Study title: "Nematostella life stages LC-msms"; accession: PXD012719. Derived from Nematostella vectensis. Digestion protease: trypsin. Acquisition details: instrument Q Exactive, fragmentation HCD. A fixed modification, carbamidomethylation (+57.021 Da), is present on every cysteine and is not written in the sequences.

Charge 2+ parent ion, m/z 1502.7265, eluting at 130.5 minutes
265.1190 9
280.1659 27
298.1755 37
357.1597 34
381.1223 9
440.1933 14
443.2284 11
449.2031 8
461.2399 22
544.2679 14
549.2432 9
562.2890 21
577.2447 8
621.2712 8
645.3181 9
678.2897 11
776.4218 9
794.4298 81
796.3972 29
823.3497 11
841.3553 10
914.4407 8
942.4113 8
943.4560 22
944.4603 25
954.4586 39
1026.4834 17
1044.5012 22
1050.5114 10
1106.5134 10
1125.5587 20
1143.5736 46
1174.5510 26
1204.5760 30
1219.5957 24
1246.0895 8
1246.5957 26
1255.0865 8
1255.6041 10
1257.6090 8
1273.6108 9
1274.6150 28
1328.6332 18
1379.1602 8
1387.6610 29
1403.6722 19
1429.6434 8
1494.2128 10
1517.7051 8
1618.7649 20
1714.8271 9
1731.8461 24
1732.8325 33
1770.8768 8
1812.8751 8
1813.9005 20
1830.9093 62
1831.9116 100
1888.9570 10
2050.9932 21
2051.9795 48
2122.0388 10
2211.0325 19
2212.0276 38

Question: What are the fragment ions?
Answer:
y7 794.4298
y8 +C 954.4586
y10 +GY 1174.5510
y11 +V 1273.6108
b7 796.3972
b8 +F 943.4560
b9 +T 1044.5012
b10 +V 1143.5736
b11 +M 1274.6150
b12 +E 1403.6722
b13 +N 1517.7051
b14 +T 1618.7649
b15 +L 1731.8461
b16 +V 1830.9093
b17^2+ +G 944.4603
b18 +Y 2050.9932
b19 +C 2211.0325
y7-H2O 776.4218
y11-H2O 1255.6041
y24-H2O^2+ 1379.1602
b9-H2O 1026.4834
b10-H2O 1125.5587
b11-NH3 1257.6090
b15-NH3 1714.8271
b16-H2O 1812.8751
b16-NH3 1813.9005
b22-NH3^2+ 1246.0895
parent-NH3^2+ 1494.2128
internal TY 265.1190
internal PVT-H2O 280.1659
internal PVT 298.1755
internal CPV 357.1597
internal GYC 381.1223
internal PVTY 461.2399
internal PVTYT 562.2890
b16 isotope 1831.9116
b18 isotope 2051.9795
b19 isotope 2212.0276

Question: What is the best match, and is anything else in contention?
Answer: TKHENSVFTVMENTLVGYCPVTYTTL
Confidence: 99%
Lower-ranked matches: none close